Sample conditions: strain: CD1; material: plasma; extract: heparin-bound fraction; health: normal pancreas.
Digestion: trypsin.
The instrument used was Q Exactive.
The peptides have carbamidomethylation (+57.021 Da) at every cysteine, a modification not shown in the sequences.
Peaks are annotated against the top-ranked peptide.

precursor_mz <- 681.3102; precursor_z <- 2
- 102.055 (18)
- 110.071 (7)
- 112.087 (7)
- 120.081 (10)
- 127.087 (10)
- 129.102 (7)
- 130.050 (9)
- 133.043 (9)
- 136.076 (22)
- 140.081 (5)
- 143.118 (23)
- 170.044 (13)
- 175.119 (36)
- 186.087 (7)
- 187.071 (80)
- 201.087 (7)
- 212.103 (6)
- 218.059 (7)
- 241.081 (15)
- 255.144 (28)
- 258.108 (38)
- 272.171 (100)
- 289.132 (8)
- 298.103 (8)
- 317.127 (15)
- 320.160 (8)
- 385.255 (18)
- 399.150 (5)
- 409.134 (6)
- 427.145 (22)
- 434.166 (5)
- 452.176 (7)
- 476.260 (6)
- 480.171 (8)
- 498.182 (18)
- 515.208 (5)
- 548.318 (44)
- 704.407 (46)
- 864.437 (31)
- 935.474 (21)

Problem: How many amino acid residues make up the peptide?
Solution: Its length is 12 residues.

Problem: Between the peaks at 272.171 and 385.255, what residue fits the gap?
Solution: Delta = 113.084; match: leucine or isoleucine (L/I) (residue mass 113.084).

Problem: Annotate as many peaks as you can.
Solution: 175.119 y1 +R, 272.171 y2 +P, 385.255 y3 +I, 548.318 y4 +Y, 704.407 y6 +GV, 864.437 y7 +C, 935.474 y8 +A, 241.081 b2 +[Gln->pyro-Glu]-QE, 298.103 b3 +G, 427.145 b4 +E, 498.182 b5 +A, 255.144 y2-NH3, 409.134 b4-H2O, 480.171 b5-H2O, 399.150 a4, 187.071 int. EG, 201.087 int. EA, 218.059 int. CG, 258.108 int. GEA, 317.127 int. CGV, 320.160 int. GVY, 102.055 immonium E, 112.087 immonium R-NH3, 133.043 immonium C(cam), 136.076 immonium Y

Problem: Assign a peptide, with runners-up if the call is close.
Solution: [Gln->pyro-Glu]-QEGEACGVYIPR
ID confidence: high, 99%

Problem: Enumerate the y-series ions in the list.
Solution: y1, y2, y3, y4, y6, y7 and y8.

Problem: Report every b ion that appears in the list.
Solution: b2, b3, b4 and b5.